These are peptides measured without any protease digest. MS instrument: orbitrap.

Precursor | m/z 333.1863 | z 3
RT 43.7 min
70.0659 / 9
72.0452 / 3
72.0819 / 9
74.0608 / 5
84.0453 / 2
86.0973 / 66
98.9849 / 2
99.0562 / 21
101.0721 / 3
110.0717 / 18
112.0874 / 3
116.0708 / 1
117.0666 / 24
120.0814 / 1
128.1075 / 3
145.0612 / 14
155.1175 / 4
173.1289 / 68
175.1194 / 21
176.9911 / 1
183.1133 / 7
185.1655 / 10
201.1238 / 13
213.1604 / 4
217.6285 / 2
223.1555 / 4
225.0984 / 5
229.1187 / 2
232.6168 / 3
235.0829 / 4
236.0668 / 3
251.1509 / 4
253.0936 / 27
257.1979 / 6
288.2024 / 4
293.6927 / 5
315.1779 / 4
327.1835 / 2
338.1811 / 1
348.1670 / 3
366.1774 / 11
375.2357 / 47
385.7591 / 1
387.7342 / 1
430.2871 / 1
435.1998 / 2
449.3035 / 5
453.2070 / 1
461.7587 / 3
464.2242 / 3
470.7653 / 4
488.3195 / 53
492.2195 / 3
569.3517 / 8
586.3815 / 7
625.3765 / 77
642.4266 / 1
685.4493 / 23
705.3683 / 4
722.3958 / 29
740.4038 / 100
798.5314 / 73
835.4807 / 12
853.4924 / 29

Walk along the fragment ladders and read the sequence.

For precursor m/z 333.1863 and charge 3+: neutral mass 996.537 Da.

y fragments, read from the C-terminus, starting with one water and one proton (19.018):
y1 175.1194: +156.1016 = R
y2 288.2024: +113.0830 = L/I
y3 375.2357: +87.0333 = S
y4 488.3195: +113.0838 = L/I
y5 625.3765: +137.0570 = H
y6 740.4038: +115.0273 = D
y7 853.4924: +113.0886 = L/I
Remainder from the last y ion to MH+: 144.05 = perhaps G + S (order unknown)

Reading, N- to C-terminus: [gap 144.05]LDHLSLR (unresolved stretches are given as masses). L is written for L/I.

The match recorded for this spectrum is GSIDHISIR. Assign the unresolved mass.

The gap of 144.05 is GS, calculated 144.053.
Peptide mass: 996.535 Da (calculated).

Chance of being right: 99%
Interpreted peaks:
* 175.1194 = y1+
* 288.2024 = y2+
* 375.2357 = y3+
* 488.3195 = y4+
* 625.3765 = y5+
* 740.4038 = y6+
* 853.4924 = y7+
* 470.7653 = y8++
* 145.0612 = b2+
* 722.3958 = y6-H2O+
* 835.4807 = y7-H2O+
* 461.7587 = y8-H2O++
* 492.2195 = b5-H2O+
* 117.0666 = a2+
* 327.1835 = p-H2O+++
* 223.1555 = HI-CO internal
* 225.0984 = DH-CO internal
* 229.1187 = ID internal
* 251.1509 = HI internal
* 253.0936 = DH internal
* 338.1811 = HIS internal
* 366.1774 = IDH internal
* 453.2070 = SIDH internal
* 86.0973 = immonium L/I
* 110.0717 = immonium H
* 112.0874 = immonium R-NH3
Apparently also in the isolation window: TVIVGVVRR, charge 3, m/z 333.55; its peaks: b2+ 201.1238, y3+ 430.2871, y5+ 586.3815, y6+ 685.4493, y7+ 798.5314